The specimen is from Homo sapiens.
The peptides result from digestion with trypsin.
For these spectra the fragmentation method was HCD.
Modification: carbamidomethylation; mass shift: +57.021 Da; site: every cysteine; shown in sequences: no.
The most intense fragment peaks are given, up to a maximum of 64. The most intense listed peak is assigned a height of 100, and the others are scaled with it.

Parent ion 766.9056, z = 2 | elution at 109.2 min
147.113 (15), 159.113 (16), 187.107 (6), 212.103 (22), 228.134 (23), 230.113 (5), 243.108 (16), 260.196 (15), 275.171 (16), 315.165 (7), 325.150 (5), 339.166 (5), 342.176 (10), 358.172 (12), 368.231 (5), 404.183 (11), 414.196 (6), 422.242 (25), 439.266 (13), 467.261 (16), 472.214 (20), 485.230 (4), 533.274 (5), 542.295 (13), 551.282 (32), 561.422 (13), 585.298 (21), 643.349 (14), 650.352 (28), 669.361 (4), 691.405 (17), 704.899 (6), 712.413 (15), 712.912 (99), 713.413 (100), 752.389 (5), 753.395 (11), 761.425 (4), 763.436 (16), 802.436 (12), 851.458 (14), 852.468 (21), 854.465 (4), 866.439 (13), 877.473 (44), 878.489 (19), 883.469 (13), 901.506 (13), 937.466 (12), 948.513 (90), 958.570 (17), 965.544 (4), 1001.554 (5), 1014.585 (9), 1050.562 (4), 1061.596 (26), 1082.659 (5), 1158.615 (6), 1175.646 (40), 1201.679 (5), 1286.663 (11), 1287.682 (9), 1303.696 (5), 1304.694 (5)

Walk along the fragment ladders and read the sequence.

The precursor m/z of 766.9056 at charge 2+ translates to a neutral mass of 1531.797 Da.

From a start of water plus a proton (19.018), the y ions read from the C-terminal end:
y1 147.113: +128.095 = K
y(n) 275.171: +128.058 = possibly Q, or A + G (order not shown)
y(n) 422.242: +147.071 = F
y(n) 551.282: +129.040 = E
y(n) 650.352: +99.070 = V
y(n) 763.436: +113.084 = L/I
y(n) 877.473: +114.037 = N
y(n) 948.513: +71.040 = A
y(n) 1061.596: +113.083 = L/I
y(n) 1175.646: +114.050 = N
y(n) 1303.696: +128.050 = Q
From the last y ion up to MH+: 229.11 = possibly Q + T (order not shown)

b series from the N-terminal end, starting value H+ (1.007):
b2 230.113: +229.106 = possibly Q + T (order not shown)
b3 358.172: +128.059 = Q
b4 472.214: +114.042 = N
b5 585.298: +113.084 = L/I
b(n) 883.469: +298.171 = unidentified residues

The steps fix {229.106}QNLANLVEF{128.058}K, where a mass stands for residues that they leave open. Any L could be I.

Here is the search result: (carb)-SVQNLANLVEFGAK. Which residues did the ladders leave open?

Gap 229.106 -> (carb)-SV (229.106)
Gap 128.058 -> GA (128.059)
The whole peptide comes to 1531.799 Da, against 1531.797 measured.

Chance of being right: 99%
Fragment ions:
- 948.513: y9
- 877.473: y8
- 1175.646: y11
- 551.282: y5
- 650.352: y6
- 1061.596: y10
- 422.242: y4
- 228.134: int VQ
- 212.103: b2-H2O
- 585.298: b5
- 472.214: b4
- 243.108: int QN
- 275.171: y3
- 763.436: y7
- 147.113: y1
- 643.349: y12-H2O++
- 883.469: b8
- 866.439: b8-NH3
- 358.172: b3
- 1286.663: y12-NH3
- 342.176: int VQN
- 1158.615: y11-NH3
- 533.274: y5-H2O
- 1304.694: y12 isotope
- 1303.696: y12
- 230.113: b2